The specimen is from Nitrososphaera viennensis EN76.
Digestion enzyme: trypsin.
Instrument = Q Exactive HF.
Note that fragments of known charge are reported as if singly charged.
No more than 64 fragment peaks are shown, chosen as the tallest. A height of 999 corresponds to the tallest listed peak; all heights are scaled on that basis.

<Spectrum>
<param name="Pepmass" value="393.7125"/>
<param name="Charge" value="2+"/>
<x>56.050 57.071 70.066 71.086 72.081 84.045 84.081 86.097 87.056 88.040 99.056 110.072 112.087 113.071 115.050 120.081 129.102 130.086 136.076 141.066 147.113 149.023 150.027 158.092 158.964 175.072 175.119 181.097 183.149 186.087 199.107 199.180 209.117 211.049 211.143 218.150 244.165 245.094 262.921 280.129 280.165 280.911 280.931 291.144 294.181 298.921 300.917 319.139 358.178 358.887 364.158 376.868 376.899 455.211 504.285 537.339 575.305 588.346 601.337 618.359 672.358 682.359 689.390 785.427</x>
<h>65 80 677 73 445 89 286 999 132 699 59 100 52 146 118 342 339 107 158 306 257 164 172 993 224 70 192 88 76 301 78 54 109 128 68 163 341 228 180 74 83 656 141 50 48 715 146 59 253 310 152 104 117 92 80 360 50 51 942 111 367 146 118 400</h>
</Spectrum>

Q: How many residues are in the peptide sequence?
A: Number of residues: 7.

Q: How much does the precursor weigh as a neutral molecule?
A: First m/z − 1.00728, then × 2: 785.410 Da.

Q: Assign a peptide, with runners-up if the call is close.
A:
- NAPM[+15.9949]LPK | confident, 98%

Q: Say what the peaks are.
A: {"147.113": "y1 +K", "244.165": "y2 +P", "504.285": "y4 +M[+15.9949]L", "601.337": "y5 +P", "186.087": "b2 +NA", "129.102": "y1-H2O", "130.086": "y1-NH3", "537.339": "y5-CH4SO", "87.056": "a1", "158.092": "a2", "358.178": "PM[+15.9949]L internal", "70.066": "Imm-P", "84.081": "Imm-K-NH3", "86.097": "Imm-L/I"}

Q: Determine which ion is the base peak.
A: At m/z 86.097 the ion is Imm-L/I, which denotes the immonium ion of leucine or isoleucine.